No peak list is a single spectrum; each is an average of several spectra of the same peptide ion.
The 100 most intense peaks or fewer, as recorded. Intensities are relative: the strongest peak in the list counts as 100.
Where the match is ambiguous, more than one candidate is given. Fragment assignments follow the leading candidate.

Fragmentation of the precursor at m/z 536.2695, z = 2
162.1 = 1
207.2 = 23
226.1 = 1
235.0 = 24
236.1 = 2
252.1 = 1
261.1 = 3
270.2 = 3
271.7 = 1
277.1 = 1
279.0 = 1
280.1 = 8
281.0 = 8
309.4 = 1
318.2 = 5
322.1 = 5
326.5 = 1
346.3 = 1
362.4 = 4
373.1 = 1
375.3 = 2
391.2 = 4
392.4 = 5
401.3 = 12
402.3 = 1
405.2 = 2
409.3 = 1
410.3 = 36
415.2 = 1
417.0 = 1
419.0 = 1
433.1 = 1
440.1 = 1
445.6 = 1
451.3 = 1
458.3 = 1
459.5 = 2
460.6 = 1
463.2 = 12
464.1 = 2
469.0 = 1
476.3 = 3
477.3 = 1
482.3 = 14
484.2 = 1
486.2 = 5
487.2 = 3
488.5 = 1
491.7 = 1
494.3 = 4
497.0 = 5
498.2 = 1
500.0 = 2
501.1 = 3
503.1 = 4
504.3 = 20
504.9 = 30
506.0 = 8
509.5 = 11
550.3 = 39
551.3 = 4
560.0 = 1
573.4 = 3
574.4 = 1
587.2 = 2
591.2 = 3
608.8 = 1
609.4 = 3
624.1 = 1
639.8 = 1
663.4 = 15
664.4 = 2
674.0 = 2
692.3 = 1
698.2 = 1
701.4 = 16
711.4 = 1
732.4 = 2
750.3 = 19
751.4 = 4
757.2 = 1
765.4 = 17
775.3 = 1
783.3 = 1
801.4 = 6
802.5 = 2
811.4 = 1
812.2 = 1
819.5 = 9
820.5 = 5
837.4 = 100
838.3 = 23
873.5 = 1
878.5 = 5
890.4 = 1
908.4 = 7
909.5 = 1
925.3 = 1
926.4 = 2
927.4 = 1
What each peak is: 261.1 y2, 463.2 y4, 550.3 y5, 663.4 y6, 750.3 y7, 837.4 y8, 235.0 b2, 322.1 b3, 410.3 y8-18^2, 391.2 b4-18, 504.3 b5-18, 591.2 b6-18, 207.2 a2, 494.3 a5, 464.1 y4 M+1, 551.3 y5 M+1, 664.4 y6 M+1, 751.4 y7 M+1, 838.3 y8 M+1
Call: YASSLSTTNK
Confidence: 0.99
Other candidates: none found
PTMs: none | Theoretical neutral mass: 1070.5244 Da | Cleavages seen: 6 of 9 | Protein match: N-terminal acetyltransferase A complex subunit nat1 (nat1, O74985) | Residues whose order the peaks leave open: Y1-A2, N9-K10

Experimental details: Sample species: Schizosaccharomyces pombe. Spectra were acquired by CID fragmentation. Low-resolution MS/MS; allow 0.5 m/z on fragment masses.